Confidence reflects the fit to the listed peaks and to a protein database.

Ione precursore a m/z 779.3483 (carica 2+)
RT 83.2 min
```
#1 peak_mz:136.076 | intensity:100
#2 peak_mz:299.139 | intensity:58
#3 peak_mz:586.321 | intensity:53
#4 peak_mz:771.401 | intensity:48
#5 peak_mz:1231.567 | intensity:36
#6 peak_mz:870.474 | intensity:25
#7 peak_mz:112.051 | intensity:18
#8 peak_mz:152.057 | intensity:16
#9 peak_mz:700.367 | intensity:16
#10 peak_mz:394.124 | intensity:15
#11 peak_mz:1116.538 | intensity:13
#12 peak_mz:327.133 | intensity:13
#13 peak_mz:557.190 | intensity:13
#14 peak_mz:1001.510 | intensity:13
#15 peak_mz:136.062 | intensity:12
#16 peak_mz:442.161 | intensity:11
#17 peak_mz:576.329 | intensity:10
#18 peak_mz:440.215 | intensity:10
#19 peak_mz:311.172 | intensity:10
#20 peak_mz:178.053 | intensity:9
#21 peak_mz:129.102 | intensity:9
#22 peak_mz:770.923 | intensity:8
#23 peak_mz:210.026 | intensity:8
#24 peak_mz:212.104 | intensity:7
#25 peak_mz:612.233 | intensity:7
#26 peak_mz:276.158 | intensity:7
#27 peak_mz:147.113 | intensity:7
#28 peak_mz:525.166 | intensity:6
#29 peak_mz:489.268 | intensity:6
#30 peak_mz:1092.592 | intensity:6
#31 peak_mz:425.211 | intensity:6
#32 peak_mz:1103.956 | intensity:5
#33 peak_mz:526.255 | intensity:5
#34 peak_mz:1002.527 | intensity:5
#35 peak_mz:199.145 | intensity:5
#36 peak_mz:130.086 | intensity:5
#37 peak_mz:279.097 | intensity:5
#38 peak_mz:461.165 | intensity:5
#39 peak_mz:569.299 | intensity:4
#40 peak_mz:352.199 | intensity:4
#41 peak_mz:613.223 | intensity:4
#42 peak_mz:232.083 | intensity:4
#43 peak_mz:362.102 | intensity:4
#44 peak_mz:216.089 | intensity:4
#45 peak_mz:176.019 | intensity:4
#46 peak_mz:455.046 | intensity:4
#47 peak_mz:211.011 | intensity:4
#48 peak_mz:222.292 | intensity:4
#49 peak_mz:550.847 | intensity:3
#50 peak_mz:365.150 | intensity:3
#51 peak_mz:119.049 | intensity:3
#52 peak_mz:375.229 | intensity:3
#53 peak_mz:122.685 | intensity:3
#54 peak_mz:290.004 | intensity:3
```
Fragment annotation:
m/z 147.11: y_1
m/z 276.16: y_2
m/z 375.23: y_3
m/z 489.27: y_4
m/z 586.32: y_5
m/z 700.37: y_6
m/z 771.40: y_7
m/z 870.47: y_8
m/z 1001.51: y_9
m/z 1116.54: y_10
m/z 1231.57: y_11
m/z 327.13: b_2
m/z 442.16: b_3
m/z 557.19: b_4
m/z 129.10: y_1-18
m/z 130.09: y_1-17
m/z 569.30: y_5-17
m/z 299.14: a_2
m/z 212.10: internal NP
m/z 279.10: internal YD
m/z 311.17: internal PNV
m/z 362.10: internal DDM
m/z 394.12: internal YDD
m/z 440.22: internal PNVE
m/z 525.17: internal YDDM
m/z 136.08: immonium Y
What it could be:
* YYDDMVANPNVEK (prob. 0.99)
Molecular formula: C68H100N16O24S
Explained intensity: 74%
Bond coverage: 11 of 12

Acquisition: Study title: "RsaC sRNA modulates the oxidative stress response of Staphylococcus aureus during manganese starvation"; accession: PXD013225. Sample species: Staphylococcus aureus. The study examines how the atypical small RNA RsaC of Staphylococcus aureus controls the oxidative stress response, manganese import and nutritional immunity. Label-free proteomics compared cytoplasmic proteins of tested strains grown for 6 h in BHI or in manganese-depleted (chelex-treated) BHI with or without added MnCl2. Sample details: material: cytoplasmic proteins; method: label-free nanoLC-MS/MS. Proteolysis: trypsin.